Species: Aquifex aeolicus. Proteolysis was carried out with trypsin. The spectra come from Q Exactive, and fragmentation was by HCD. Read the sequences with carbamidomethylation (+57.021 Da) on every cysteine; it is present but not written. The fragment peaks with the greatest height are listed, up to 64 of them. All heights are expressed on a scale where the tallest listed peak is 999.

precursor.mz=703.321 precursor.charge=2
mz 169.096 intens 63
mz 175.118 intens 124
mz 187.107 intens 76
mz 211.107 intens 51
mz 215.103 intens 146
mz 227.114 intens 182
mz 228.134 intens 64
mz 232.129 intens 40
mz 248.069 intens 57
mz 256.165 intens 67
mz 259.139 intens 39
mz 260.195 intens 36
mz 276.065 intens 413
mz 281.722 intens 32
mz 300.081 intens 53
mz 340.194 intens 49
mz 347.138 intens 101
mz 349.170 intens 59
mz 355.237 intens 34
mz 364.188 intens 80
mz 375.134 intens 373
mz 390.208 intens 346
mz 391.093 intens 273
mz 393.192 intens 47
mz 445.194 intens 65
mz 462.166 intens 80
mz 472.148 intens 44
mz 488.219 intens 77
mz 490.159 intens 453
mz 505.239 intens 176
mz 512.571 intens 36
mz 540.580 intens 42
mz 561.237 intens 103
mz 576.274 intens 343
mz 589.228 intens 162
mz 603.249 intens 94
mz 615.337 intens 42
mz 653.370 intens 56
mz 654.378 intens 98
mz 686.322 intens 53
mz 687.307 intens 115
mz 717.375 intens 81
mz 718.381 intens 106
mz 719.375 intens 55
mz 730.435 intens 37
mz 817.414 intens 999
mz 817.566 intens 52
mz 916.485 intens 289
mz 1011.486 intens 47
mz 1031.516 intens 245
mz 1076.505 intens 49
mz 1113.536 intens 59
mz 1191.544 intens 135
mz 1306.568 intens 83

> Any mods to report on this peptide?
No reportable modification.

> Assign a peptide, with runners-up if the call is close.
VDCDVIQADGGTR (0.99)

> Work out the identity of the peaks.
817.414: y8 | 490.159: b4 | 276.065: internal DC | 375.134: b3 | 390.208: y4 | 576.274: y6 | 916.485: y9 | 391.093: internal DCD | 1031.516: y10 | 505.239: y5 | 589.228: b5 | 215.103: b2 | 1191.544: y11 | 175.118: y1 | 687.307: y7-17 | 561.237: a5 | 347.138: a3 | 1306.568: y12 | 462.166: a4 | 488.219: internal CDVI | 187.107: a2 | 248.069: internal DC-28 | 686.322: y7-18 | 472.148: b4-18 | 259.139: y2-17

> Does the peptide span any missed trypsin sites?
Missed cleavages: none.

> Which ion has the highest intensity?
m/z: 817.414 | Ion: y8 | Description: the last 8 residues (IQADGGTR), charge 1+

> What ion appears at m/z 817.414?
The peak at m/z 817.414 belongs to y8, i.e. the last 8 residues (IQADGGTR), charge 1+.